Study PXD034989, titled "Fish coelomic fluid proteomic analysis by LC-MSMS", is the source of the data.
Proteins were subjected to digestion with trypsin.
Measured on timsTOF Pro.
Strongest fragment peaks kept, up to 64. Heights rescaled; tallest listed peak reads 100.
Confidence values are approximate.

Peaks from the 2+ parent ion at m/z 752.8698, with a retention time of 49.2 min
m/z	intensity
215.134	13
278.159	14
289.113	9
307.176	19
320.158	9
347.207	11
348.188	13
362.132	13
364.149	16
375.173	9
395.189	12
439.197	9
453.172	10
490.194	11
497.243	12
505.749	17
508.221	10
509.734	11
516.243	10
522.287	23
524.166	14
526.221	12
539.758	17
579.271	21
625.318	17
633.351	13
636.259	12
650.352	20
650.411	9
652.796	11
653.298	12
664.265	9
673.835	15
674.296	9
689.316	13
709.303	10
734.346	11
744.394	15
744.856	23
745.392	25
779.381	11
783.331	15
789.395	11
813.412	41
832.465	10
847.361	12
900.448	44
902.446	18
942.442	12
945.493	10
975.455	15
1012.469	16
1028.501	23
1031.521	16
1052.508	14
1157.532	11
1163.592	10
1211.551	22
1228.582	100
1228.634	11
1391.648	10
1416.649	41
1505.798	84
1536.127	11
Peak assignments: 522.287: y4 | 650.352: y5 +Q | 813.412: y6 +Y | 900.448: y7 +S | 1028.501: y8 +Q | 1157.532: y9 +E | 579.271: y9++ | 1228.582: y10 +A | 1391.648: y11 +Y | 348.188: b3 +LYA | 505.749: y8-H2O++ | 1211.551: b10-H2O | 364.149: internal-YAE | 439.197: internal-YQF
Likeliest peptide: LYAEQSYQFVEK (confidence 99%)
Chemical formula: C70H101N15O22 | Theoretical neutral mass: 1503.7246 Da | Precursor mass error: +0.3 ppm | Explained intensity: 33% | Backbone bonds with an ion: 8 of 11 | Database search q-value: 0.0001 | Precursor neutral mass: 1503.725 Da